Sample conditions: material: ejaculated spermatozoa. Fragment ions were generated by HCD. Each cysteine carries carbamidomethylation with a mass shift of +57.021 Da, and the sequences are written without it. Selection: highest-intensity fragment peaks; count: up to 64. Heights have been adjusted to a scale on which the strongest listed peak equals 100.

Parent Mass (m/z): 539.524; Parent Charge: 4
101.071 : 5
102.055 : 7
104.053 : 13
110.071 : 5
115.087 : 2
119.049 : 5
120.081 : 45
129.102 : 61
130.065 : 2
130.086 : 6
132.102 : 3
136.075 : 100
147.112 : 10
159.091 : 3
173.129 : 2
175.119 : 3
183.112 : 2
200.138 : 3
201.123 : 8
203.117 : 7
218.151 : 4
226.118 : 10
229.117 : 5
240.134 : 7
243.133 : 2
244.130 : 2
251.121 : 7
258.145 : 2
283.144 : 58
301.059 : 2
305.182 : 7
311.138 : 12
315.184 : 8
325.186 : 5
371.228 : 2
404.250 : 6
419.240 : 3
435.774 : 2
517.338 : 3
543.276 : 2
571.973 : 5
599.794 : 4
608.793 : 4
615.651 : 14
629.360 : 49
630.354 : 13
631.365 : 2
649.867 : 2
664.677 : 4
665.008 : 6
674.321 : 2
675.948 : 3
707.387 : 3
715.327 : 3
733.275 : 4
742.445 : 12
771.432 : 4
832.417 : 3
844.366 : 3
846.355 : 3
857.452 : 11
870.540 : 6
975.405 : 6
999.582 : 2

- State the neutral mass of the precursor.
  Take the m/z, subtract 1.00728, multiply what remains by 4, and you get 2154.067 Da.

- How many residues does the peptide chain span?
  Residue count: 19.

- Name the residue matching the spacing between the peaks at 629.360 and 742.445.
  The gap amounts to 113.085; the matching residue is leucine or isoleucine (L/I) at residue mass 113.084.

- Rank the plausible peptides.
  YFMGDKDGQ(+0.98)LEKLPQVSAK, near certain, 99%

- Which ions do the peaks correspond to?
  136.075 Imm-Y, 129.102 y1-H2O, 283.144 a2, 629.360 y6, 120.081 Imm-F, 615.651 y17^3, 104.053 Imm-M, 311.138 b2, 742.445 y7, 857.452 y16^2, 147.112 y1, 226.118 PQ internal, 315.184 y6^2, 201.123 y2-NH3, 305.182 y3, 102.055 Imm-E, 130.086 y1-NH3, 404.250 y4, 665.008 y18^3 iso1, 870.540 y8, 101.071 Imm-Q, 325.186 PQV internal, 571.973 y16^3, 664.677 y18^3, 218.151 y2, 771.432 y14^2, 707.387 y13^2, 200.138 y2-H2O, 999.582 y9, 649.867 y12^2, 243.133 Q(+0.98)L internal, 435.774 y8^2, 244.130 DK internal, 258.145 y5-NH3^2, 371.228 LEK internal

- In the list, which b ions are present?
  b2.

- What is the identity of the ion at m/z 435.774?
  For m/z 435.774, the assignment is y8^2: the last 8 residues (KLPQVSAK), charge 2+.